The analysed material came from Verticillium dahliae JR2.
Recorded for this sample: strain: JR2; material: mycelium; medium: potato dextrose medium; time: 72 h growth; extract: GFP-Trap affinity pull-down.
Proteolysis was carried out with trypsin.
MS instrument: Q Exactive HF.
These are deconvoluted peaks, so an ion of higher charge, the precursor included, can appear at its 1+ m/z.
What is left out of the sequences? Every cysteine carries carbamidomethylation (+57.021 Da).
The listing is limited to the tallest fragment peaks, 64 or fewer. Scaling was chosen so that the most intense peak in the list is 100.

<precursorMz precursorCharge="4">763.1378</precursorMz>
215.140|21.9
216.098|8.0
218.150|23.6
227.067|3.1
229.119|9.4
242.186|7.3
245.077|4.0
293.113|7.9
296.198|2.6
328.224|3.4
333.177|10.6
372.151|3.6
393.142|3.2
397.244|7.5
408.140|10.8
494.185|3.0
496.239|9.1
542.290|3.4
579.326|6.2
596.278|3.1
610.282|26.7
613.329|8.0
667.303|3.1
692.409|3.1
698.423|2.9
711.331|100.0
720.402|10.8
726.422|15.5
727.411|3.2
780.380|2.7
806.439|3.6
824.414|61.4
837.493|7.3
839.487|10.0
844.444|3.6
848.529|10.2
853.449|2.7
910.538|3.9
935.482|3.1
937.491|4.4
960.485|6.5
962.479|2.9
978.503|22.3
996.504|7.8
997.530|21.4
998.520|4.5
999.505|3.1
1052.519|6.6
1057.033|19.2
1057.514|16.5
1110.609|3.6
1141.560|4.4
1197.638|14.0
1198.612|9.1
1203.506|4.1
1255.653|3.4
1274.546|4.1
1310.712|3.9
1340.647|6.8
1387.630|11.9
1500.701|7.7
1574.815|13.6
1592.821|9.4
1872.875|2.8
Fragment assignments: y2+ 218.150, y3+ 333.177, y4+ 496.239, y5+ 610.282, y6+ 711.331, y7+ 824.414, y8+ 937.491, y9+ 1052.519, y16++ 962.479, b2+ 242.186, b5+ 542.290, b6+ 613.329, b7+ 726.422, b8+ 839.487, b9+ 910.538, b12+ 1255.653, b15+ 1592.821, b16++ 853.449, b18++ 999.505, b19++ 1057.033, b3-NH3+ 296.198, b15-H2O+ 1574.815, b16-H2O++ 844.444, a7+ 698.423, internal LT 215.140, internal TN 216.098, internal ED-H2O 227.067, internal DL 229.119, internal ED 245.077, internal YE 293.113, internal LLT 328.224, internal ANDA 372.151, internal NYD 393.142, internal YED 408.140, internal TNYD 494.185
Candidate: LKANDAILASEEHLSIYEDLLTNYDAK
Confidence: confident, 99%
Competing matches: none close
Modifications: none
Chemical formula: C135H213N33O47
Calculated monoisotopic mass: 3048.5292 Da
Precursor mass error: -2.3 ppm
Neutral mass: 3048.522 Da
Order not shown by the fragments: L1-K2, A3-D5, S10-E11, H13-S15, Y17-E18, A26-K27